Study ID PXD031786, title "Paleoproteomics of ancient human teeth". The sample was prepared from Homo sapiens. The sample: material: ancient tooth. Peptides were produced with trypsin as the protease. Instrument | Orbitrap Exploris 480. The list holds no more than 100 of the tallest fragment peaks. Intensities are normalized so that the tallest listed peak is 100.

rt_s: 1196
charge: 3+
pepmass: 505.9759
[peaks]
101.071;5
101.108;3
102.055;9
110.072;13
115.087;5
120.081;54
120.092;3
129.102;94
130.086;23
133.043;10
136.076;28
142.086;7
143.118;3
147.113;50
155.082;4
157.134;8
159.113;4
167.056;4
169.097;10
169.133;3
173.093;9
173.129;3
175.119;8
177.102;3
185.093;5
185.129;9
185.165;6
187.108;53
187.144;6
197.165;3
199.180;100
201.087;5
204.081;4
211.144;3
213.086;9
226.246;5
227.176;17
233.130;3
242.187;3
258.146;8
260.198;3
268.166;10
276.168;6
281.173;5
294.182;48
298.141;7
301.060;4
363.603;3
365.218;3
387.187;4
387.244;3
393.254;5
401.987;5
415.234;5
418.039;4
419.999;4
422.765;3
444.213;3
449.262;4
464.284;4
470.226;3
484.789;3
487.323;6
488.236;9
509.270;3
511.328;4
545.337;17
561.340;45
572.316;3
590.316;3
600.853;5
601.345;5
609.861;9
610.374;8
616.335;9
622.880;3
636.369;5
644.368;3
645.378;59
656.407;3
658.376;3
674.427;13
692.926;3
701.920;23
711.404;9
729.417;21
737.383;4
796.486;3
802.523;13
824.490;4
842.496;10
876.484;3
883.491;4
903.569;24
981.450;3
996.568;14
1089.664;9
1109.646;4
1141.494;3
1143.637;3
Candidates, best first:
1. IIAEK[+58.0055]TKIPAVFK, moderate
Assignments:
a2+ 199.18
y1-H2O+ 129.10
y11++ 645.38
Imm-F 120.08
y1+ 147.11
y2+ 294.18
y5+ 561.34
y8+ 903.57
y1-NH3+ 130.09
y12++ 701.92
y9++ 545.34
b2+ 227.18
y6+ 674.43
y7+ 802.52
PAV internal 268.17
PA internal 169.10
b7+ 842.50
y10++ 609.86
AEK[+58.0055]T internal 488.24
IA internal 185.13
AE-CO internal 173.09
y9+ 1089.66
Imm-E 102.06
IA-CO internal 157.13
y5++ 281.17
y10-NH3++ 601.35
y11-H2O++ 636.37
y10-H2O++ 600.85
AE internal 201.09
PAVF internal 415.23
y3+ 393.25
AEK[+58.0055] internal 387.19
b7-H2O+ 824.49
y4+ 464.28
KI internal 242.19
IP internal 211.14
Imm-K 101.11